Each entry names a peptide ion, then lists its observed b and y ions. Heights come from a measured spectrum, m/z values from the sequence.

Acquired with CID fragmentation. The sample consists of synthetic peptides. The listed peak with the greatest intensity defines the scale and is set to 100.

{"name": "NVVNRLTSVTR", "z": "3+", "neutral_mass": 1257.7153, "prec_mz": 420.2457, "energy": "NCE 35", "mz": [175.12, 188.12, 214.12, 231.64, 276.17, 282.16, 292.17, 313.19, 338.70, 348.71, 375.24, 399.24, 416.75, 427.23, 442.75, 462.27, 473.78, 492.29, 523.31, 542.81, 563.31, 572.84, 583.33, 676.40, 696.42, 797.46, 884.49], "rel": [1, 1, 9, 1, 1, 1, 1, 1, 1, 1, 1, 1, 1, 1, 1, 2, 9, 1, 100, 1, 1, 1, 1, 1, 1, 1, 1], "ion": ["y1", "y3++", "b2", "y4++", "y2", "y5++", "b5++", "b3", "y6++", "b6++", "y3", "b7++", "y7++", "b4", "b8++", "y4", "y8++", "b9++", "y9++", "b10++", "y5", "y10++", "b5", "y6", "b6", "b7", "b8"]}

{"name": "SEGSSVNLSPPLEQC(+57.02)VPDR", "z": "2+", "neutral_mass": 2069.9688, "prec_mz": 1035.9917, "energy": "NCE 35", "mz": [290.15, 361.14, 387.20, 448.17, 486.27, 547.24, 557.27, 605.80, 646.30, 649.31, 661.28, 762.88, 774.36, 774.36, 812.41, 855.93, 861.39, 899.44, 903.40, 927.95, 958.45, 992.48, 1016.48, 1055.50, 1113.54, 1168.58, 1210.59, 1297.62, 1297.63, 1410.70, 1425.69, 1524.75, 1585.72, 1623.82, 1684.78, 1710.85, 1781.84, 1854.90, 1896.86], "rel": [1, 2, 9, 1, 1, 1, 1, 2, 3, 1, 1, 1, 10, 10, 1, 2, 13, 1, 5, 2, 2, 2, 15, 1, 5, 2, 100, 34, 34, 5, 1, 9, 1, 1, 8, 1, 1, 1, 1], "ion": ["y2", "b4", "y3", "b5", "y4", "b6", "y9++", "y10++", "y5", "y11++", "b7", "y13++", "y6", "b8", "y14++", "y15++", "b9", "y16++", "y7", "y17++", "b10", "y18++", "y8", "b11", "y9", "b12", "y10", "y11", "b13", "y12", "b14", "y13", "b15", "y14", "b16", "y15", "b17", "y17", "b18"]}

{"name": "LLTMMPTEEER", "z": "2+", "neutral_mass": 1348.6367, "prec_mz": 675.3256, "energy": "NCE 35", "mz": [227.18, 304.16, 328.22, 332.15, 380.68, 433.20, 446.20, 459.26, 511.72, 562.24, 562.25, 590.30, 663.29, 687.36, 760.35, 788.40, 891.39, 917.45, 1022.43, 1046.49, 1123.48, 1175.53, 1236.56], "rel": [4, 2, 8, 1, 1, 3, 3, 9, 1, 30, 30, 31, 2, 1, 100, 1, 35, 1, 15, 2, 26, 2, 1], "ion": ["b2", "y2", "b3", "y5++", "y6++", "y3", "y7++", "b4", "y8++", "y9++", "y4", "b5", "y5", "b6", "y6", "b7", "y7", "b8", "y8", "b9", "y9", "b10", "y10"]}

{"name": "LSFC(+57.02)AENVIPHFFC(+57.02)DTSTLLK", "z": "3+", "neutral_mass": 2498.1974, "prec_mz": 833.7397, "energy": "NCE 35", "mz": [281.18, 348.19, 373.28, 389.22, 469.24, 474.33, 508.22, 561.36, 579.26, 616.30, 634.81, 662.41, 684.83, 708.30, 708.34, 733.36, 777.44, 789.90, 822.35, 861.89, 896.46, 919.41, 921.41, 937.47, 996.50, 1013.45, 1034.50, 1063.97, 1084.53, 1120.51, 1131.55, 1177.05, 1231.60, 1268.61, 1465.71, 1677.87, 1791.91], "rel": [1, 1, 2, 1, 1, 2, 5, 3, 2, 2, 2, 6, 19, 4, 4, 100, 9, 91, 5, 1, 29, 3, 19, 6, 24, 2, 14, 1, 8, 2, 2, 5, 5, 1, 9, 1, 1], "ion": ["y5++", "b3", "y3", "y7++", "y8++", "y4", "b4", "y5", "b5", "y10++", "b11++", "y6", "y11++", "b6", "b12++", "y12++", "y7", "y13++", "b7", "b14++", "y15++", "b15++", "b8", "y8", "y17++", "b17++", "b9", "b18++", "y9", "b19++", "b10", "b20++", "y10", "b11", "y12", "y14", "y15"]}

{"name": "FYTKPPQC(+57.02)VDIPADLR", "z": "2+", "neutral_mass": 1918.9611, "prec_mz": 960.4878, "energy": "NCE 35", "mz": [288.20, 311.14, 403.23, 412.19, 449.75, 474.27, 540.28, 561.28, 571.32, 637.33, 642.32, 675.33, 684.40, 690.85, 734.39, 759.38, 799.43, 805.42, 816.89, 862.45, 873.43, 886.95, 898.50, 1022.48, 1058.53, 1121.54, 1186.59, 1236.57, 1283.64, 1349.66, 1380.69, 1446.71, 1508.79, 1517.75, 1609.84, 1632.77, 1745.86, 1772.90], "rel": [12, 2, 1, 6, 1, 1, 1, 1, 13, 3, 2, 1, 30, 46, 1, 1, 4, 6, 1, 1, 1, 2, 2, 1, 4, 2, 2, 23, 9, 11, 100, 1, 1, 1, 1, 27, 1, 1], "ion": ["y2", "b2", "y3", "b3", "y8++", "y4", "b4", "b9++", "y5", "b5", "y11++", "b11++", "y6", "y12++", "b6", "b13++", "y7", "y14++", "b14++", "b7", "b15++", "y15++", "y8", "b8", "y9", "b9", "y10", "b10", "y11", "b11", "y12", "b12", "y13", "b13", "y14", "b14", "b15", "y15"]}

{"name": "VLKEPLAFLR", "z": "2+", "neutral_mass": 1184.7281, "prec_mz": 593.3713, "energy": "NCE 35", "mz": [175.12, 213.16, 284.18, 288.20, 310.20, 341.25, 376.24, 423.25, 435.27, 470.30, 487.30, 506.31, 506.32, 543.84, 567.35, 619.39, 680.43, 716.45, 751.47, 845.49, 898.54, 973.58, 1011.62, 1086.67], "rel": [1, 3, 1, 3, 1, 7, 1, 1, 7, 45, 75, 3, 3, 13, 1, 2, 1, 100, 2, 47, 1, 16, 2, 1], "ion": ["y1", "b2", "b5++", "y2", "y5++", "b3", "b7++", "y7++", "y3", "b4", "y8++", "y4", "b9++", "y9++", "b5", "y5", "b6", "y6", "b7", "y7", "b8", "y8", "b9", "y9"]}

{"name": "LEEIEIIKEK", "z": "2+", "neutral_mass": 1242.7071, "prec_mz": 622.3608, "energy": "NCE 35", "mz": [243.13, 276.16, 372.18, 380.23, 404.25, 436.78, 485.26, 501.30, 517.33, 549.31, 565.82, 614.30, 630.42, 727.39, 759.46, 840.47, 872.55, 968.57, 1001.59, 1097.61, 1130.63], "rel": [42, 10, 41, 1, 27, 3, 17, 52, 36, 1, 42, 14, 33, 26, 88, 14, 62, 4, 100, 18, 8], "ion": ["b2", "y2", "b3", "y6++", "y3", "y7++", "b4", "y8++", "y4", "b9++", "y9++", "b5", "y5", "b6", "y6", "b7", "y7", "b8", "y8", "b9", "y9"]}

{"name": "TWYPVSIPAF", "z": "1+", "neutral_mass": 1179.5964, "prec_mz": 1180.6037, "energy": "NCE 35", "mz": [334.18, 447.26, 451.20, 534.29, 548.25, 633.36, 647.32, 730.41, 734.35, 847.43, 893.48, 944.49, 1015.52, 1079.56], "rel": [1, 2, 3, 1, 1, 37, 7, 31, 5, 100, 12, 1, 5, 1], "ion": ["y3", "y4", "b3", "y5", "b4", "y6", "b5", "y7", "b6", "b7", "y8", "b8", "b9", "y9"]}